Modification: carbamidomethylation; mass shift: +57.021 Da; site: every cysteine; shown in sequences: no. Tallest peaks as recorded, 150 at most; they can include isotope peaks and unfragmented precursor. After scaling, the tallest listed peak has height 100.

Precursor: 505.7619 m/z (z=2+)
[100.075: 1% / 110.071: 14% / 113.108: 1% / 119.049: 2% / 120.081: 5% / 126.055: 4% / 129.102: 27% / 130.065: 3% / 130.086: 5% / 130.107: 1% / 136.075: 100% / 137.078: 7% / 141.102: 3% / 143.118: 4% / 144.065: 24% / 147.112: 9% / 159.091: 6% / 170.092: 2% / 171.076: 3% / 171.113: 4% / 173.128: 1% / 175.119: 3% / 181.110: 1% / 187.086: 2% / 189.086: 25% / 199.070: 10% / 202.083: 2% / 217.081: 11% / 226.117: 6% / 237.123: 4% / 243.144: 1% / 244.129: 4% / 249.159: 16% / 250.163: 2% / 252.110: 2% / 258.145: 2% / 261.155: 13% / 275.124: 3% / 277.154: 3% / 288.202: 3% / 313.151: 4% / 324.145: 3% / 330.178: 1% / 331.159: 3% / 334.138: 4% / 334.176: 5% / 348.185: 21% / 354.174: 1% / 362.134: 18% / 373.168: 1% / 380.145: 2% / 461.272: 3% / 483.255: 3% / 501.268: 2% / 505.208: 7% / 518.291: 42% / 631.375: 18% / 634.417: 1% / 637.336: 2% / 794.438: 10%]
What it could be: {"DTYIGLSNK": 0.99}
Mods: none
Formula: C44H71N11O16
Calculated mass: 1009.5080 Da
Mass error: +1.2 ppm
Bond coverage: 7 of 8
Precursor neutral mass: 1009.509 Da
Residues whose order the peaks leave open: D1-T2
Ions assigned:
mz,ion
129.102,y1-18
130.086,y1-17
130.107,y1-18 isotope
136.075,imm. Y
137.078,imm. Y isotope
143.118,int(IG-28)
147.112,y1
171.113,int(IG)
189.086,a2
199.070,b2-18
202.083,int(SN)
217.081,b2
243.144,y2-18
244.129,y2-17
249.159,int(YI-28)
250.163,int(YI-28) isotope
258.145,int(GLS)
261.155,y2
277.154,int(YI)
330.178,y3-18
331.159,y3-17
334.176,int(YIG)
348.185,y3
362.134,b3-18
380.145,b3
461.272,y4
501.268,y5-17
518.291,y5
631.375,y6
794.438,y7

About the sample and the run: Enzyme used for proteolysis: trypsin. These spectra were measured on Q Exactive. The software merged each recognised isotope cluster into one peak at charge 1.